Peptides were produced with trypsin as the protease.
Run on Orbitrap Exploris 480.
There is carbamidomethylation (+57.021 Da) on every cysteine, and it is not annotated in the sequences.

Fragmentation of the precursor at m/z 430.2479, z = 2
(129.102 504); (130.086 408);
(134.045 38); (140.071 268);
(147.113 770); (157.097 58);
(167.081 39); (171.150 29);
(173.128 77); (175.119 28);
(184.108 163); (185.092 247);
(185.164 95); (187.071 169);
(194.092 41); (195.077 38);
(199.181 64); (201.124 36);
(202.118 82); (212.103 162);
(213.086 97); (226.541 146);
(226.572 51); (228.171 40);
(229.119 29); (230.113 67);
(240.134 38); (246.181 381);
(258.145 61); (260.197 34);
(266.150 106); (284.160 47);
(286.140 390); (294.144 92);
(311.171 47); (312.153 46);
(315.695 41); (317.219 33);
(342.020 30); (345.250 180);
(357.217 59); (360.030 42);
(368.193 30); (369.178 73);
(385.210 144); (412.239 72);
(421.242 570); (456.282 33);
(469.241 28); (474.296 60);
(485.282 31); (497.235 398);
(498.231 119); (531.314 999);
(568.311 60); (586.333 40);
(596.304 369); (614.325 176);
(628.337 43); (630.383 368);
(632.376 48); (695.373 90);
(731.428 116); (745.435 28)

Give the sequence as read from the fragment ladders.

The 2+ precursor ion, m/z 430.2479, has neutral mass 858.481 Da.

y ions in order from the C-terminus, measured from water plus a proton (19.018):
y1 147.113: +128.095 = K
y2 246.181: +99.068 = V
y3 345.250: +99.069 = V
y4 474.296: +129.046 = E
y5 531.314: +57.018 = G
y6 630.383: +99.069 = V
y7 731.428: +101.045 = T
From the final y ion to the whole peptide (MH+): 128.06 = Q

Record: peptide QTVGEVVK, matched; mass 858.481 Da, calculated.

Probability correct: 0.99
Peak identities: 129.10 [y1-H2O], 130.09 [y1-NH3], 147.11 [y1], 157.10 [int. VG], 173.13 [int. TV-CO], 187.07 [int. GE], 201.12 [int. TV], 202.12 [a2], 212.10 [b2-H2O], 213.09 [b2-NH3], 228.17 [y2-H2O], 229.12 [int. EV], 230.11 [b2], 240.13 [int. TVG-H2O], 246.18 [y2], 258.15 [int. TVG], 286.14 [int. VGE], 311.17 [b3-H2O], 312.15 [b3-NH3], 315.70 [y6 2+], 345.25 [y3], 357.22 [y7-H2O 2+], 368.19 [b4-H2O], 369.18 [b4-NH3], 385.21 [int. VGEV], 421.24 [p-H2O 2+], 456.28 [y4-H2O], 474.30 [y4], 497.24 [b5-H2O], 531.31 [y5], 596.30 [b6-H2O], 630.38 [y6], 695.37 [b7-H2O], 731.43 [y7]